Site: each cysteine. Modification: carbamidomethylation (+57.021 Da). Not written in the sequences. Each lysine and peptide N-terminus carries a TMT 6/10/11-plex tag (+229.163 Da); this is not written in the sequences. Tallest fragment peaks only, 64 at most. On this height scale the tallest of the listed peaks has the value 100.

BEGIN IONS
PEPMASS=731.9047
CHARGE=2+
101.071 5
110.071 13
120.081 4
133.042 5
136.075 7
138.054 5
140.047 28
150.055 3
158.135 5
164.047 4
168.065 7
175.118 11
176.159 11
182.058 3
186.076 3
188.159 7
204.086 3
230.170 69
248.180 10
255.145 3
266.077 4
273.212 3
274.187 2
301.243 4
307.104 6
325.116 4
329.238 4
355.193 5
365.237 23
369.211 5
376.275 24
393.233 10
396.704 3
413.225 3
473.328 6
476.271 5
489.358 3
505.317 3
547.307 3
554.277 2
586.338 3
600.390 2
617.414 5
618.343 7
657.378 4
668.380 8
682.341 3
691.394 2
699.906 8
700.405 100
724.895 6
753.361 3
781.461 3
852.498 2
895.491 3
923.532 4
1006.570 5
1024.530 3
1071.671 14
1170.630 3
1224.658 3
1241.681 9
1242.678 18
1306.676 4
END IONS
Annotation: 230.17 [cleaved tag], 376.28 [y1+], 365.24 [a1+], 393.23 [b1+], 699.91 [p-CH4SO++], 668.38 [y3+], 136.08 [Y immonium], 618.34 [b4-CH4SO+], 1006.57 [y7-CH4SO+], 476.27 [b2-CH4SO+], 923.53 [y6+], 781.46 [y4+], 505.32 [y2+], 547.31 [b3-CH4SO+], 682.34 [b4+], 852.50 [y5+]
Best hit: YM[+15.9949]AAIYEK
Reliability: almost certain, 99%
Modifications: oxidation on M2
Theoretical neutral mass: 1461.7943 Da
Intensity explained: 34%
Organism: Nematostella vectensis
Measured neutral mass: 1461.795 Da
Order not shown by the fragments: none

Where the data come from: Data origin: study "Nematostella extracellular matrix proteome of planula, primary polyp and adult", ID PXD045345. The sample was obtained from Nematostella vectensis. The digest was prepared with trypsin. The spectra were recorded on Q Exactive.